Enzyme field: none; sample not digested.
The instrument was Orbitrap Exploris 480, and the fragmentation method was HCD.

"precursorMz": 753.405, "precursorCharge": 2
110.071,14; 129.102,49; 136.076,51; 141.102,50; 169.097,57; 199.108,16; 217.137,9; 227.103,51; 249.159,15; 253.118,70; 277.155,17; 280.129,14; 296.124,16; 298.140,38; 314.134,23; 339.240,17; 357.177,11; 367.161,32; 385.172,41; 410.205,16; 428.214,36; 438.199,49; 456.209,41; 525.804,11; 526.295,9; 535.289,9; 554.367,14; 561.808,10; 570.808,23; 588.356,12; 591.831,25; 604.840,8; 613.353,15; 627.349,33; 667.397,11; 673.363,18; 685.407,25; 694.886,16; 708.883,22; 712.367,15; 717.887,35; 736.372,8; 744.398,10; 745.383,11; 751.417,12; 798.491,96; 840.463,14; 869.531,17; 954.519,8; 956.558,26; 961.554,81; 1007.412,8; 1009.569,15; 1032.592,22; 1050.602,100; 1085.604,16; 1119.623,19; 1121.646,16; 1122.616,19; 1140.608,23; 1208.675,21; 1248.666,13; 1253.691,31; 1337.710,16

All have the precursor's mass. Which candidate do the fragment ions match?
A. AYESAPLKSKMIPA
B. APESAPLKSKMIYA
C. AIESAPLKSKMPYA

B, that is, APESAPLKSKMIYA. Looking at matched b and y ions, we get 2 for A, 20 for B and 5 for C.

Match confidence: 0.99
Annotation: 1050.602 = y9+, 253.118 = y2+, 169.097 = b2+, 136.076 = imm(Y), 227.103 = int PE, 141.102 = a2+, 438.199 = b5-H2O+, 456.209 = b5+, 385.172 = b4+, 298.140 = b3+, 428.214 = a5+, 717.887 = y13++, 627.349 = b12++, 367.161 = b4-H2O+, 1253.691 = b12+, 685.407 = int PLKSKM, 1140.608 = b11+, 314.134 = int PES, 570.808 = b11++, 708.883 = b13++, 1032.592 = y9-H2O+, 1208.675 = y11+, 339.240 = int PLK, 277.155 = int IY, 199.108 = int PE-CO, 1337.710 = y12+, 296.124 = int PES-H2O, 1121.646 = y10+, 1009.569 = b10+, 712.367 = y6+, 249.159 = int IY-CO, 554.367 = int PLKSK, 840.463 = y7+, 280.129 = b3-H2O+, 525.804 = y9++, 357.177 = a4+, 561.808 = b11-H2O++, 744.398 = parent-H2O++, 604.840 = y11++